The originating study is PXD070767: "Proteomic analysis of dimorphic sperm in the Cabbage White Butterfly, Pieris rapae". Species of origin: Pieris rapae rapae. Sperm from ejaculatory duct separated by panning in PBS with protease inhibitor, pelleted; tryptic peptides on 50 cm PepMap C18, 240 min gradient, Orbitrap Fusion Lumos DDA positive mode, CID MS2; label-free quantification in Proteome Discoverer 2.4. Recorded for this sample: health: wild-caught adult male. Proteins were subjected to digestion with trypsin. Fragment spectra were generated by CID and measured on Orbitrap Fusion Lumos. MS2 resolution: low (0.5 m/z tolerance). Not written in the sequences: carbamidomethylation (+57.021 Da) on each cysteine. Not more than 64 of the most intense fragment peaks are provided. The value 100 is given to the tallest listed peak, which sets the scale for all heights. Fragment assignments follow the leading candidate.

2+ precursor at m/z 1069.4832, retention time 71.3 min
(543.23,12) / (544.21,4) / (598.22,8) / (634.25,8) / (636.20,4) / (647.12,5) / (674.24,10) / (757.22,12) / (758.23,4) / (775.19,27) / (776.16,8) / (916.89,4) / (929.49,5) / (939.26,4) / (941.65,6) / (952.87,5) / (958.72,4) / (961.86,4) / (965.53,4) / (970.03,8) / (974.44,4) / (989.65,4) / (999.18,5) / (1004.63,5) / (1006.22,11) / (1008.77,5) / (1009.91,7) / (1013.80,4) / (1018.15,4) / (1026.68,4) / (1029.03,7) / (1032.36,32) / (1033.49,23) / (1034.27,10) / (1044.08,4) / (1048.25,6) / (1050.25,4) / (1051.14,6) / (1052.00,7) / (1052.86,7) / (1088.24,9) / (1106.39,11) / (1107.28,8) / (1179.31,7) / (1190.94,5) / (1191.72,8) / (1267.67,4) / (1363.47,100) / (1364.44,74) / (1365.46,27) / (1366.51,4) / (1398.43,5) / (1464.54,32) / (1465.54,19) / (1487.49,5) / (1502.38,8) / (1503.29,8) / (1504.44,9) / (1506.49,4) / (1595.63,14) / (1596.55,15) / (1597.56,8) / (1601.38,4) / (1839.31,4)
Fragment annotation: b(5) 543.23; b(5) 13C 544.21; y(6) 634.25; b(6) 674.24; b(7)-H2O 757.22; b(7) 775.19; b(7) 13C 776.16; y(10) 1032.36; y(10) 13C 1033.49; b(10)-H2O 1088.24; b(10) 1106.39; b(10) 13C 1107.28; y(13) 1363.47; y(13) 13C 1364.44; y(14) 1464.54; y(14) 13C 1465.54; b(14)-NH3 1487.49; b(14) 1504.44; y(15) 1595.63; y(15) 13C 1596.55
Candidates, best first: {"AEQDVMTPSFPDSVSEGDVK": "90%"}
Molecular formula: C90H140N22O36S; Bonds covered: 5 of 19; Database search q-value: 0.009; Neutral mass: 2136.952 Da; Peptide ends: one end was not made by the enzyme; Order taken from the database: A1-V5, P8-F10, P11-V14, S15-K20